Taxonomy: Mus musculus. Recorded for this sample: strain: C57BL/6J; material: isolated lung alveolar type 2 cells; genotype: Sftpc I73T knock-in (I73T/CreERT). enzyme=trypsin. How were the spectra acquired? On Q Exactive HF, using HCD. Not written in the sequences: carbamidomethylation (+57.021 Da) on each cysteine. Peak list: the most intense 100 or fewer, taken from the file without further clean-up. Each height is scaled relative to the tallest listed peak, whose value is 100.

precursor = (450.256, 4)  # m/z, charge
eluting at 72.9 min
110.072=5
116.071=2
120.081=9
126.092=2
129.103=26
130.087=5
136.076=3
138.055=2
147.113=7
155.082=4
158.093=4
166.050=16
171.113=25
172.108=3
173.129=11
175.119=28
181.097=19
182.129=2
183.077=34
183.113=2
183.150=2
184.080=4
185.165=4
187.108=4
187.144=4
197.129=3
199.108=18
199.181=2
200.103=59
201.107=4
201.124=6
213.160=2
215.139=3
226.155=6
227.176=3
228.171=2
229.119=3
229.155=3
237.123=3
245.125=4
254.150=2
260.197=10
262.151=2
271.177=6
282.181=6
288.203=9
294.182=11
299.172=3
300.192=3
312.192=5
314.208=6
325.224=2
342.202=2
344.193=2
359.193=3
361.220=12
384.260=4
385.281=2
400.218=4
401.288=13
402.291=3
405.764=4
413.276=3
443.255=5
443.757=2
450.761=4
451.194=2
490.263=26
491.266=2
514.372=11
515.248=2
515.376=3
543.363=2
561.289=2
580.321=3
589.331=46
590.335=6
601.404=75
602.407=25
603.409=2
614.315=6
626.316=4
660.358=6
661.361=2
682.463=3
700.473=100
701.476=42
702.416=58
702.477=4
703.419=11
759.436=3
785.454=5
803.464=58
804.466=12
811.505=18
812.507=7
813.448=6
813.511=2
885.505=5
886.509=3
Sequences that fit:
  VKGDVDVSLPKVEGDLK (0.90)
Mods: none | Formula: C79H136N20O27 | Matched intensity: 8% | Backbone bonds with an ion: 8 of 16 | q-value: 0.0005 | Source protein: AHNAK nucleoprotein (Ahnak, E9Q616) | Protein's organism: Mus musculus | Order not fixed by the main ion series: V1-K2, G3-D4, V5-D6, V7-L9, P10-K11, E13-D15
Peak labels:
* 129.103 = y1-H2O
* 130.087 = y1-NH3
* 147.113 = y1
* 228.171 = b2
* 260.197 = y2
* 400.218 = b4
* 443.255 = y8++
* 443.757 = y8++ 13C
* 561.289 = y5
* 614.315 = b6
* 660.358 = y6
* 661.361 = y6 13C
* 885.505 = y8
* 886.509 = y8 13C